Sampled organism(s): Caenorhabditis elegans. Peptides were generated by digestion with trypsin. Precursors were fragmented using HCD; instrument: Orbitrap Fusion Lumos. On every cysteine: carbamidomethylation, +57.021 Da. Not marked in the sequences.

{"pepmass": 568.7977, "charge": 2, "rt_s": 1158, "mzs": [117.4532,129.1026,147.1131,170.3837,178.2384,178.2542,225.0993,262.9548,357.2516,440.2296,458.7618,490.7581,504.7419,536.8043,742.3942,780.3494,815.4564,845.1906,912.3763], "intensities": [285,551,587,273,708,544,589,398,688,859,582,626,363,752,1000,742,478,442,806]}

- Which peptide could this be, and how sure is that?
  GVTHHM[+15.9949]TPLK (confidence 99%)

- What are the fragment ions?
  a2 129.1026; y1 147.1131; y3 357.2516; y7++ 440.2296; y8++ 490.7581; p-CH4SO++ 536.8043; y6 742.3942; b7 780.3494; y7-CH4SO 815.4564

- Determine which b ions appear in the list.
  b7.

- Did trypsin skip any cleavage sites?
  No missed sites.

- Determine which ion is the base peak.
  m/z 742.3942 is y6: the last 6 residues (HMTPLK), charge 1+.